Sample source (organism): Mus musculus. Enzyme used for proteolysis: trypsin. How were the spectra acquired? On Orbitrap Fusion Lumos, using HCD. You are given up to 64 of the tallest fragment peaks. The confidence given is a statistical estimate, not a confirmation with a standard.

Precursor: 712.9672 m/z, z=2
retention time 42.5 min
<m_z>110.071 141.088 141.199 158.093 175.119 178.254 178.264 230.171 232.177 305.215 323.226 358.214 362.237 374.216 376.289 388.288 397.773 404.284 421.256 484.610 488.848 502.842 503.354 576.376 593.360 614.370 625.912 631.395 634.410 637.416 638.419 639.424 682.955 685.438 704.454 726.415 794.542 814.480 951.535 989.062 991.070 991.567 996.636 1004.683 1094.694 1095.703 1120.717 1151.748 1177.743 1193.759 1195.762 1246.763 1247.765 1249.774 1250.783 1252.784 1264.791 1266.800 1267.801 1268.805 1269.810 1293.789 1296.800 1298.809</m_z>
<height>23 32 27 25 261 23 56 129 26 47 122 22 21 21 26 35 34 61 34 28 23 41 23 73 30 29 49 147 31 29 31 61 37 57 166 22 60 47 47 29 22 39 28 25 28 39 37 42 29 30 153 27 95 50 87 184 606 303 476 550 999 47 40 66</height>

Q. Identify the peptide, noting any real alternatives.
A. [TMTpro]-GK[TMTpro]PLFVR
Confidence: 0.98

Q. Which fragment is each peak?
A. 158.093 -> y1-NH3 | 175.119 -> y1 | 305.215 -> intact tag | 362.237 -> b1 | 421.256 -> y3 | 502.842 -> b4²⁺ | 576.376 -> b5²⁺ | 614.370 -> y5-NH3 | 625.912 -> b6²⁺ | 631.395 -> y5 | 704.454 -> parent-NH3²⁺ | 794.542 -> b2 | 1004.683 -> b4 | 1151.748 -> b5

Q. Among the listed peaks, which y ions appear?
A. y1, y3 and y5.

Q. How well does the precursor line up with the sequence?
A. The error is +2.7 ppm relative to the theoretical m/z of 712.9653.

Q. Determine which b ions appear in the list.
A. b1, b2, b4, b5 and b6.